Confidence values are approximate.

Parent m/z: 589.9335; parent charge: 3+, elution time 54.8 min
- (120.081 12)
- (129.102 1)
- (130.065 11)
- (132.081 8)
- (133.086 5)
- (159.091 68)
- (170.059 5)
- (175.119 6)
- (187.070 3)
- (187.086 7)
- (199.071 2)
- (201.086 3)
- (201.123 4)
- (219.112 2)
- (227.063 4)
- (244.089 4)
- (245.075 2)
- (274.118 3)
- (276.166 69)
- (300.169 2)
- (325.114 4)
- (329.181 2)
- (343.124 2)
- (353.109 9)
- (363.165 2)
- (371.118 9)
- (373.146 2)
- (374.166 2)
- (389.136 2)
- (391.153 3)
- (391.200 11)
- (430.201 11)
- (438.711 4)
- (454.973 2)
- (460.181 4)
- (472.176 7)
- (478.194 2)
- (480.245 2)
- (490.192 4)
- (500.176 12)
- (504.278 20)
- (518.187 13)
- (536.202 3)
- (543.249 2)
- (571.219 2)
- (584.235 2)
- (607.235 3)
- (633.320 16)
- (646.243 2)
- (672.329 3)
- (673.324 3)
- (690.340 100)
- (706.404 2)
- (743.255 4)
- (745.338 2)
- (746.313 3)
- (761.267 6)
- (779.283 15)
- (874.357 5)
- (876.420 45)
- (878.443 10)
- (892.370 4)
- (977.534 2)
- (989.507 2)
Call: EDGSFAGDIWGEIDTR (prob. 0.99)
Modified residues: none; Chemical formula: C76H110N20O29; Precursor error: +2.2 ppm; Share of listed intensity explained: 75%; Observed mass: 1766.779 Da
Peak annotations: 175.119: y(1) | 276.166: y(2) | 504.278: y(4) | 633.320: y(5) | 690.340: y(6) | 876.420: y(7) | 438.711: y(7)++ | 989.507: y(8) | 245.075: b(2) | 389.136: b(4) | 536.202: b(5) | 607.235: b(6) | 779.283: b(8) | 892.370: b(9) | 374.166: y(3)-NH3 | 672.329: y(6)-H2O | 673.324: y(6)-NH3 | 430.201: y(7)-NH3++ | 227.063: b(2)-H2O | 371.118: b(4)-H2O | 518.187: b(5)-H2O | 646.243: b(7)-H2O | 761.267: b(8)-H2O | 874.357: b(9)-H2O | 187.070: int GE | 219.112: int FA | 300.169: int IW | 363.165: int GSFA | 120.081: imm. F | 159.091: imm. W

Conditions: Species: Homo sapiens. Enzymatic digestion was performed using trypsin. Fragmented using HCD.